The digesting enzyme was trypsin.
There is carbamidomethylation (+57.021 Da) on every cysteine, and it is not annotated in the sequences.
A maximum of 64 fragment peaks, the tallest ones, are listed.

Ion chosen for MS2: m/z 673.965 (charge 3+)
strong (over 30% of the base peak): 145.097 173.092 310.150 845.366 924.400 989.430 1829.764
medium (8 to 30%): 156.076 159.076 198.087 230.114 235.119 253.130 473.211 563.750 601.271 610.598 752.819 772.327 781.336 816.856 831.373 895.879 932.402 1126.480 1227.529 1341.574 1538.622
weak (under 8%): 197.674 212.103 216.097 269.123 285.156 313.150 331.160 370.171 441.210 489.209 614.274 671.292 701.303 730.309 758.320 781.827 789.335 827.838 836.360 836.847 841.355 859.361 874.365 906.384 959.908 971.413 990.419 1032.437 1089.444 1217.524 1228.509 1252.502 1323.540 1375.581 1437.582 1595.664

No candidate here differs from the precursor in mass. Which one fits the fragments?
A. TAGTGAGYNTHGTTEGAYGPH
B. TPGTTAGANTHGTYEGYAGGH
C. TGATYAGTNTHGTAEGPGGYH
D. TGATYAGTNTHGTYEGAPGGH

A.

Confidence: secure, 99%
Fragment annotation: a2 = 145.097, y1 = 156.076, internal GT = 159.076, b2 = 173.092, internal NT-H2O = 198.087, b3-H2O = 212.103, internal NT = 216.097, b3 = 230.114, y2-H2O = 235.119, y2 = 253.130, y3 = 310.150, b4-H2O = 313.150, b4 = 331.160, b5-H2O = 370.171, b6-H2O = 441.210, y4 = 473.211, y11++ = 563.750, y6 = 601.271, y12++ = 614.274, y13++ = 671.292, b15-H2O++ = 701.303, y7 = 730.309, y14++ = 752.819, y15-H2O++ = 772.327, y15++ = 781.336, y16++ = 816.856, y8 = 831.373, y17-H2O++ = 836.360, y17-NH3++ = 836.847, y17++ = 845.366, y18++ = 895.879, y19++ = 924.400, y9 = 932.402, y20++ = 959.908, y10-H2O = 971.413, y10 = 989.430, y11 = 1126.480, y12 = 1227.529, y13 = 1341.574, y19-H2O = 1829.764